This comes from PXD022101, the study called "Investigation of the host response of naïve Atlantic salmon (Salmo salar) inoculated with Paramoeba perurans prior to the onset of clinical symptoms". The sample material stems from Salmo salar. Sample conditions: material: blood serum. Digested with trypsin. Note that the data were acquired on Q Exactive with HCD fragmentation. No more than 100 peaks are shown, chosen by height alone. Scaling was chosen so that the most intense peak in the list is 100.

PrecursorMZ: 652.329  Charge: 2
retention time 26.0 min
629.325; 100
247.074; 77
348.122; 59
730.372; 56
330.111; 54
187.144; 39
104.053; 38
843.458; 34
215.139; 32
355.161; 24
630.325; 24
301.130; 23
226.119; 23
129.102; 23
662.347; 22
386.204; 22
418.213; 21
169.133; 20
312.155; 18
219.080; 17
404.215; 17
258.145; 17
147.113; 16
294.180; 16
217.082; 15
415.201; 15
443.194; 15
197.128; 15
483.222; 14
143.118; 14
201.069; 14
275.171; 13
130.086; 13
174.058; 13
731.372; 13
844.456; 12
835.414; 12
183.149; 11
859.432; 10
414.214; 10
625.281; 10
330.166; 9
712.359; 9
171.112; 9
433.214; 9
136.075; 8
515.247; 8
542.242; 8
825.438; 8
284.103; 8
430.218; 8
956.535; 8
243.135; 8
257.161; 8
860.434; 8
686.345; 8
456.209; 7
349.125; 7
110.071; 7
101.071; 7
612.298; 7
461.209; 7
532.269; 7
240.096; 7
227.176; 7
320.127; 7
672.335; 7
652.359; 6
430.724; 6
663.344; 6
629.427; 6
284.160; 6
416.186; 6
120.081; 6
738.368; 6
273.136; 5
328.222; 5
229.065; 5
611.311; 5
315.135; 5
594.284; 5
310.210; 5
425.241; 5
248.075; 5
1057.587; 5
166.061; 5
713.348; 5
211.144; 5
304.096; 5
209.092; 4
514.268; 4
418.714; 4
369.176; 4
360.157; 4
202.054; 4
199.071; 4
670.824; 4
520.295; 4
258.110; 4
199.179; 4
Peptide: MDTLLTPQEQK 0.99
Molecular formula: C55H94N14O20S | Explained intensity: 71% | Cleavages seen: 9 of 10 | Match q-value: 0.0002 | Source protein: Apolipoprotein B-100 isoform X1 (apobb.1, A0A1S3M8X5) | Location: 1874-1884 | Protein's organism: Salmo salar | Observed mass: 1302.643 Da | Order not shown by the fragments: M1-D2
Ion assignments:
| m/z | ion |
|---|---|
| 629.33 | y(5) |
| 247.07 | b(2) |
| 348.12 | b(3) |
| 730.37 | y(6) |
| 330.11 | b(3)-H2O |
| 187.14 | TL-CO internal |
| 104.05 | imm(M) |
| 843.46 | y(7) |
| 215.14 | TL internal |
| 355.16 | PQE internal |
| 630.33 | y(5) isotope |
| 226.12 | PQ internal |
| 129.10 | y(1)-H2O |
| 386.20 | y(3)-H2O |
| 312.16 | DTL-H2O internal |
| 219.08 | a(2) |
| 404.22 | y(3) |
| 258.15 | y(2)-NH3 |
| 147.11 | y(1) |
| 217.08 | DT internal |
| 443.19 | b(4)-H2O |
| 197.13 | TL-H2O internal |
| 483.22 | PQEQ internal |
| 275.17 | y(2) |
| 130.09 | y(1)-NH3 |
| 731.37 | y(6) isotope |
| 844.46 | y(7) isotope |
| 330.17 | DTL internal |
| 712.36 | y(6)-H2O |
| 433.21 | a(4) |
| 515.25 | y(4)-NH3 |
| 825.44 | y(7)-H2O |
| 956.54 | y(8) |
| 257.16 | y(2)-H2O |
| 456.21 | TPQE internal |
| 349.13 | b(3) isotope |
| 101.07 | imm(Q) |
| 612.30 | y(5)-NH3 |
| 461.21 | b(4) |
| 532.27 | y(4) |
| 240.10 | QE-H2O internal |
| 227.18 | LL internal |
| 320.13 | a(3) |
| 328.22 | TLL internal |
| 229.07 | b(2)-H2O |
| 611.31 | y(5)-H2O |
| 310.21 | TLL-H2O internal |
| 248.08 | b(2) isotope |
| 1057.59 | y(9) |
| 713.35 | y(6)-NH3 |
| 199.07 | DT-H2O internal |
| 520.30 | y(9)-H2O^2+ |
| 258.11 | QE internal |
| 199.18 | LL-CO internal |